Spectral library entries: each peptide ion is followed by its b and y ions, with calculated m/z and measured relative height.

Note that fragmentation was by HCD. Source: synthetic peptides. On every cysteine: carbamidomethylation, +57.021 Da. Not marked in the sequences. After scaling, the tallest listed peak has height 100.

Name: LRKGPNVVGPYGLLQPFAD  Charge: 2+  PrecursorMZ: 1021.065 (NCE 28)
  205.082,2 <y_2>
  270.192,5 <b_2>
  352.150,6 <y_3>
  398.287,4 <b_3>
  449.203,100 <y_4>
  455.309,2 <b_4>
  461.285,1 <b_9^2>
  577.262,13 <y_5>
  591.343,1 <b_11^2>
  619.854,3 <b_12^2>
  666.405,2 <b_6>
  676.396,11 <b_13^2>
  690.346,2 <y_6>
  732.938,15 <b_14^2>
  765.473,7 <b_7>
  796.967,77 <b_15^2>
  845.494,8 <b_16^2>
  860.451,1 <y_8>
  864.541,20 <b_8>
  919.028,20 <b_17^2>
  921.563,6 <b_9>
  954.546,34 <b_18^2>
  964.523,1 <y_18^2>
  1120.567,2 <y_10>
  1177.589,6 <y_11>
  1181.679,4 <b_11>
  1238.700,3 <b_12>
  1276.657,2 <y_12>
  1351.784,7 <b_13>
  1464.869,16 <b_14>
  1592.927,47 <b_15>
  1771.938,1 <y_17>

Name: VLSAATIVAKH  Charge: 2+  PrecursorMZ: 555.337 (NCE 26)
  156.077,29 <y_1>
  213.160,43 <b_2>
  284.172,5 <y_2>
  300.192,9 <b_3>
  355.209,7 <y_3>
  370.227,3 <y_7^2>
  371.229,2 <b_4>
  405.745,3 <y_8^2>
  442.266,6 <b_5>
  449.261,49 <y_9^2>
  454.277,12 <y_4>
  505.803,26 <y_10^2>
  543.314,6 <b_6>
  567.361,10 <y_5>
  656.398,2 <b_7>
  668.409,24 <y_6>
  739.446,24 <y_7>
  755.466,3 <b_8>
  810.483,15 <y_8>
  826.503,2 <b_9>
  897.515,100 <y_9>
  954.598,1 <b_10>
  1010.599,5 <y_10>

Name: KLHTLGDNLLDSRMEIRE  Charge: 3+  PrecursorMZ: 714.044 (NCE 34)
  148.060,19 <y_1>
  242.186,10 <b_2>
  304.162,10 <y_2>
  379.245,11 <b_3>
  417.246,38 <y_3>
  440.238,2 <b_8^2>
  460.735,100 <y_7^2>
  480.293,2 <b_4>
  518.248,3 <y_8^2>
  546.288,4 <y_4>
  574.790,2 <y_9^2>
  631.332,3 <y_10^2>
  677.329,8 <y_5>
  688.354,37 <y_11^2>
  745.867,4 <y_12^2>
  774.378,31 <y_13^2>
  830.920,32 <y_14^2>
  862.443,2 <b_15^2>
  879.468,4 <b_8>
  881.444,54 <y_15^2>
  920.462,8 <y_7>
  949.973,16 <y_16^2>
  1006.515,7 <y_17^2>
  1220.663,2 <b_11>

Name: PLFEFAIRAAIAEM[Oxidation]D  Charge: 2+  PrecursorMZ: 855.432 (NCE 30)
  134.045,8 <y_1>
  211.144,88 <b_2>
  281.080,100 <y_2>
  358.213,33 <b_3>
  410.123,14 <y_3>
  481.160,24 <y_4>
  487.255,46 <b_4>
  558.814,18 <b_10^2>
  594.244,11 <y_5>
  615.356,12 <b_11^2>
  650.874,12 <b_12^2>
  705.361,14 <b_6>
  715.396,17 <b_13^2>
  892.419,28 <y_8>
  974.546,23 <b_8>
  1005.503,17 <y_9>
  1076.541,38 <y_10>
  1116.620,36 <b_10>
  1223.609,29 <y_11>
  1229.704,67 <b_11>
  1300.741,48 <b_12>
  1352.651,18 <y_12>
  1429.784,37 <b_13>
  1499.720,33 <y_13>